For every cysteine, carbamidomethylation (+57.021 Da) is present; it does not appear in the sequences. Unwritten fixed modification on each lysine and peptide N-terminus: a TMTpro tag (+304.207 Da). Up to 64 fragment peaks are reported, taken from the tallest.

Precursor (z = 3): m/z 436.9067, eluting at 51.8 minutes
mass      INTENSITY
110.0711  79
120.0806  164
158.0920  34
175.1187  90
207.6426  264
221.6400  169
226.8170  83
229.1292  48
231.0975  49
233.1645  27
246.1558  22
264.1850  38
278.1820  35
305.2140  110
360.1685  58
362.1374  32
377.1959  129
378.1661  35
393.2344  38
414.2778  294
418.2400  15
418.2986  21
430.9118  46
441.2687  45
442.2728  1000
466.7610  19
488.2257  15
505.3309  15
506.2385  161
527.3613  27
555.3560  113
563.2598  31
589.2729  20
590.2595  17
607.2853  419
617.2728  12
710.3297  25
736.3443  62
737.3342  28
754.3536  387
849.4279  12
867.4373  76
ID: HIFTEMAR
Conf.: very strong, 99%
Lower-ranked matches: n/a
Modifications: only the fixed ones
Error: +0.1 ppm
Ions assigned:
* 442.2728 = b1
* 607.2853 = y5
* 754.3536 = y6
* 414.2778 = a1
* 221.6400 = b1^2+
* 120.0806 = immonium F
* 506.2385 = y4
* 377.1959 = y3
* 555.3560 = b2
* 305.2140 = cleaved tag
* 175.1187 = y1
* 110.0711 = immonium H
* 867.4373 = y7
* 736.3443 = y6-H2O
* 360.1685 = y3-NH3
* 231.0975 = int TE
* 229.1292 = y2-NH3
* 393.2344 = b4-H2O^2+
* 378.1661 = int FTE
* 278.1820 = b2^2+
* 158.0920 = y1-NH3
* 362.1374 = int TEM
* 737.3342 = y6-NH3
* 527.3613 = a2
* 246.1558 = y2
* 589.2729 = y5-H2O
* 466.7610 = b5^2+
* 590.2595 = y5-NH3
* 488.2257 = y4-H2O
* 849.4279 = y7-H2O

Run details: Enzyme: trypsin. The spectra were recorded on Orbitrap Fusion Lumos.